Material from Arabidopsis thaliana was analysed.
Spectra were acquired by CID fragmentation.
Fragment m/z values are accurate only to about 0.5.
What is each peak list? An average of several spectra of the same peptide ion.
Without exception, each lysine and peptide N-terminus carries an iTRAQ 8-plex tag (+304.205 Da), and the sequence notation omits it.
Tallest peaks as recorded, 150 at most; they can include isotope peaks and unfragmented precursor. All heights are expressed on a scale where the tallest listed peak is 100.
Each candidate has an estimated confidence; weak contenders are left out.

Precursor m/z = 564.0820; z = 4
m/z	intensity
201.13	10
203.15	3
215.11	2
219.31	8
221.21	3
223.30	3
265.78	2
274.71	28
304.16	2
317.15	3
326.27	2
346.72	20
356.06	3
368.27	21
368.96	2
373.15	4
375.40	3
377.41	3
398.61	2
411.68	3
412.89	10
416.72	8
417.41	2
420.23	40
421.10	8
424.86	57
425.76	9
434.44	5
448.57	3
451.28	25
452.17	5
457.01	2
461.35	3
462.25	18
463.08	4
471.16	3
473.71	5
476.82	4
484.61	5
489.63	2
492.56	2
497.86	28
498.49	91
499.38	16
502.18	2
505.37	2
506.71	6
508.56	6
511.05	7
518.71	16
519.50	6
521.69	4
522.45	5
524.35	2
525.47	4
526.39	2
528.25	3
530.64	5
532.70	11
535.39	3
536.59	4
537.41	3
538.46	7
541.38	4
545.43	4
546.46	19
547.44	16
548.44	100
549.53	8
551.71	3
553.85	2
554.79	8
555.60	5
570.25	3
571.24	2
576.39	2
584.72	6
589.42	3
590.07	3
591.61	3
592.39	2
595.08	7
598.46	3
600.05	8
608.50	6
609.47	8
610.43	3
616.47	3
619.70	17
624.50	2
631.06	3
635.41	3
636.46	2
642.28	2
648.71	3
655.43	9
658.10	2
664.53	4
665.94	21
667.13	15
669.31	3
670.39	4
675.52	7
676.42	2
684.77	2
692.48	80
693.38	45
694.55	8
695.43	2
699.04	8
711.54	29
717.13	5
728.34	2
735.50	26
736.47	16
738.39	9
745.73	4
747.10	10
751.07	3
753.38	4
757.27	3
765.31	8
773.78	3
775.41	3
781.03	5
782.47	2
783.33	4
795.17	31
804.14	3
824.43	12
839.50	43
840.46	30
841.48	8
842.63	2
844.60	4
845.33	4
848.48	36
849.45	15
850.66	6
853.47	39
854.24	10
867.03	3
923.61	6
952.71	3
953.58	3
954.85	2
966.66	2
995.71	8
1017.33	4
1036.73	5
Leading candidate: GYVEAVLNSLAANVPK
Chance of being right: 99%
Other candidates: none
Mods: only the fixed ones
Chemical formula: C88[13C]14H169N25[15N]2O29
Theoretical neutral mass: 2252.2990 Da
Share of listed intensity explained: 26%
Peak labels: 274.71 (y2^2+), 412.89 (b5^2+), 451.28 (y1), 452.17 (y1 13C), 548.44 (y2), 549.53 (y2 13C), 619.70 (b9^2+), 665.94 (y10^2+), 711.54 (b11^2+), 735.50 (b4-H2O), 736.47 (b4-H2O 13C), 747.10 (b12^2+), 753.38 (b4), 795.17 (b13-H2O^2+), 824.43 (b5), 853.47 (b14^2+), 923.61 (b6)